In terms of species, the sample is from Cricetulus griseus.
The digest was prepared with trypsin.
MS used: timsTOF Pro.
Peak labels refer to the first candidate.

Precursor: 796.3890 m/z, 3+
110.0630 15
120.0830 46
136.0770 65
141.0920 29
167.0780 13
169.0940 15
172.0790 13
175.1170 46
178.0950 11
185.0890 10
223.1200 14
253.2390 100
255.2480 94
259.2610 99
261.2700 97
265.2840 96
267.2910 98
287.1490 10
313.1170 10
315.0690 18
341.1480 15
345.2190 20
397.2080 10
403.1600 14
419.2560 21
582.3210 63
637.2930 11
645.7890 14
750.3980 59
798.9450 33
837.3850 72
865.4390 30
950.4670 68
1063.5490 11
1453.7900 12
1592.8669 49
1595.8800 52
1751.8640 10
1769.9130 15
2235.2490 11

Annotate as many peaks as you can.
120.08: immonium F; 136.08: immonium Y; 175.12: y1; 419.26: b1; 582.32: b2; 750.40: b4; 837.39: y7; 865.44: b5; 950.47: y8; 1063.55: y9; 1751.86: b14

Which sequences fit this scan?
[TMTpro]-NYPADSNGNSLLSNQDAFR
Confidence: 0.99

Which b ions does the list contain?
b1, b2, b4, b5 and b14.

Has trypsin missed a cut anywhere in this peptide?
None present.